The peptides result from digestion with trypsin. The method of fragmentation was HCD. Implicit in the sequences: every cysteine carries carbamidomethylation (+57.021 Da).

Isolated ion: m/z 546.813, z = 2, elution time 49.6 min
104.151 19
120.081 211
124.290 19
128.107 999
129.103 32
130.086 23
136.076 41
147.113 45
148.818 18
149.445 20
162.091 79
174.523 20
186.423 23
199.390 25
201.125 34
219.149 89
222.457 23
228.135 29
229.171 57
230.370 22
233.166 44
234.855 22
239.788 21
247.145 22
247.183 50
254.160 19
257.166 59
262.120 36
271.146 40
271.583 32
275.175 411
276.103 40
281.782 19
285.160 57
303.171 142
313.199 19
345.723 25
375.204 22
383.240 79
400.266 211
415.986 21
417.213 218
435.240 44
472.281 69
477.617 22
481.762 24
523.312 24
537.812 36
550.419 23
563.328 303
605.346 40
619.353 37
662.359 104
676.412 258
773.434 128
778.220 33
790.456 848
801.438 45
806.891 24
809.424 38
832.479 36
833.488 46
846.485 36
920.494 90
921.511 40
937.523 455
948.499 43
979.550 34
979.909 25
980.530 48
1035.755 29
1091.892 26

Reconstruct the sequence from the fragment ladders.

The precursor appears at m/z 546.813 with charge 2+; its neutral mass is 1091.611 Da.

y ions read from the C-terminal end; the starting point is water plus a proton (19.018):
y1 147.113: +128.095 = K
y3 400.266: +253.153 = maybe P + R; order not shown
y4 563.328: +163.062 = Y
y5 676.412: +113.084 = L/I
y6 790.456: +114.044 = N
y7 937.523: +147.067 = F
What remains between the final y ion and the whole peptide (MH+)? 155.10 = L/I with the terminal +42.01

b ions in order from the N-terminus, measured from a proton (1.007):
b? 303.171: +302.164 = an unassigned stretch
b? 417.213: +114.042 = N

These steps get as far as [+42.0106]-LFNLY[253.153 Da]K, leaving the gaps open. Mass does not tell L from I, so L stands for either.

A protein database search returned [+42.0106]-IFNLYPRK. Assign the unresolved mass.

- PR: calculated 253.154, observed 253.153
Peptide mass: 1091.613 Da (calculated).

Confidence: 0.99
Annotated peaks: 120.08 = imm F | 128.11 = a(1) | 129.10 = y(1)-H2O | 130.09 = y(1)-NH3 | 136.08 = imm Y | 147.11 = y(1) | 228.14 = internal-NL | 254.16 = internal-PR | 262.12 = internal-FN | 275.18 = a(2) | 285.16 = b(2)-H2O | 303.17 = b(2) | 375.20 = internal-FNL | 383.24 = y(3)-NH3 | 400.27 = y(3) | 417.21 = b(3) | 537.81 = precursor-H2O^2+ | 563.33 = y(4) | 676.41 = y(5) | 773.43 = y(6)-NH3 | 790.46 = y(6) | 920.49 = y(7)-NH3 | 937.52 = y(7)